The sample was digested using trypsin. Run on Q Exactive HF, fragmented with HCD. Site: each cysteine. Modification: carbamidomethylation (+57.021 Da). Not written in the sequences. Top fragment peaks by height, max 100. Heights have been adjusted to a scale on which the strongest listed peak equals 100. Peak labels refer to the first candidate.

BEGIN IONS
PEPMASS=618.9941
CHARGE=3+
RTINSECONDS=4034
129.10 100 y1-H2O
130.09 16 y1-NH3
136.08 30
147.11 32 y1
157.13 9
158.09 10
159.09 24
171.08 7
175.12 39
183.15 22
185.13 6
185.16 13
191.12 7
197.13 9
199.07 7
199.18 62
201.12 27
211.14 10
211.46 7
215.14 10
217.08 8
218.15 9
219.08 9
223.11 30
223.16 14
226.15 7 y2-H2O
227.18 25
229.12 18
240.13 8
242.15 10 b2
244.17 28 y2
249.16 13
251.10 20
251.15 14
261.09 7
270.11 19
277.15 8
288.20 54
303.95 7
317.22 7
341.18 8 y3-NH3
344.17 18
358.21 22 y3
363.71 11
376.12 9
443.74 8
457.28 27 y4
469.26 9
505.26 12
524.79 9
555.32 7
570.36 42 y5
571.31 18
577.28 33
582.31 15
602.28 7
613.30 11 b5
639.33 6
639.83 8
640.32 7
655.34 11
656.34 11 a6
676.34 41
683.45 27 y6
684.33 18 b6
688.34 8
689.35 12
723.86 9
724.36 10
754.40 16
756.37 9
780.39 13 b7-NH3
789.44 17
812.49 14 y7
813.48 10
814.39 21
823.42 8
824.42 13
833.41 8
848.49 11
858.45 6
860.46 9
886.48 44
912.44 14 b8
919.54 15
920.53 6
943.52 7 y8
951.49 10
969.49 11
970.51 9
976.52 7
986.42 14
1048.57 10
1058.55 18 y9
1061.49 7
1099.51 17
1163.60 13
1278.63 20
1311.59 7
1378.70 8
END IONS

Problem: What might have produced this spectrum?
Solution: LQEQNAIDMEIIVNPK
Confidence: firm

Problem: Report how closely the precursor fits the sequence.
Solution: Calculation gives m/z 618.9925, hence an error of +2.6 ppm.

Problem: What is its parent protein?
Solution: UTP--glucose-1-phosphate uridylyltransferase (Ugp2, Q91ZJ5), residues 342 to 357.

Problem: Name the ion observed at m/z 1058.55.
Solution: m/z 1058.55 = y9; the last 9 residues (DMEIIVNPK), charge 1+.

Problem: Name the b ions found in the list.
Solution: b2, b5, b6 and b8.